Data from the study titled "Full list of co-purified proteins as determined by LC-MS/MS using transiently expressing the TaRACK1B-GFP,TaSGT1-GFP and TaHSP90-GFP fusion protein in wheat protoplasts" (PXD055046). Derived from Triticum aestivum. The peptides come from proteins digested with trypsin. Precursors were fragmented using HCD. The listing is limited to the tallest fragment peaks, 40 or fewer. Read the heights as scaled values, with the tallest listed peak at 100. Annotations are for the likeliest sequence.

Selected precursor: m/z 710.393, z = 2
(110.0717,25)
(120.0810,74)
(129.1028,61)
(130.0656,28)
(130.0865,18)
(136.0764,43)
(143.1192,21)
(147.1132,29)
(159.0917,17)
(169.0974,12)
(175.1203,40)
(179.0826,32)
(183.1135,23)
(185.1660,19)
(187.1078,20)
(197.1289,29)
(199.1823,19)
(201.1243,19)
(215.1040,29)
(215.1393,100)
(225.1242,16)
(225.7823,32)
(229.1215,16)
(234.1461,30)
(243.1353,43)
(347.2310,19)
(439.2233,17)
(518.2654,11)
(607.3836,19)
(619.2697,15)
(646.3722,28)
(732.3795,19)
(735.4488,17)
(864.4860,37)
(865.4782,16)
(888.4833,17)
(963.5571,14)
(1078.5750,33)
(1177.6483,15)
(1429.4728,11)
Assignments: {"147.1132": "y1", "234.1461": "y2", "347.2310": "y3", "607.3836": "y5", "735.4488": "y6", "864.4860": "y7", "963.5571": "y8", "1078.5750": "y9", "1177.6483": "y10", "243.1353": "b2", "129.1028": "y1-H2O", "130.0865": "y1-NH3", "225.1242": "b2-H2O", "439.2233": "b4-H2O", "215.1393": "a2", "183.1135": "IS-H2O internal", "187.1078": "VD-CO internal", "201.1243": "IS internal", "215.1040": "VD internal", "229.1215": "VE internal", "518.2654": "EQFL internal", "120.0810": "imm. F"}
Call: ELVDVEQFLISK - almost certain
Chemical formula: C65H106N14O21 | Share of listed intensity explained: 61% | Cleavages seen: 9 of 11 | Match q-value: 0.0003 | Protein: Carbamoyl phosphate synthase arginine-specific large chain, chloroplastic (LOC123078414, A0A3B6GW65) | Protein positions: 538-549 | Neutral mass: 1418.771 Da | Order taken from the database: E1-L2, F8-L9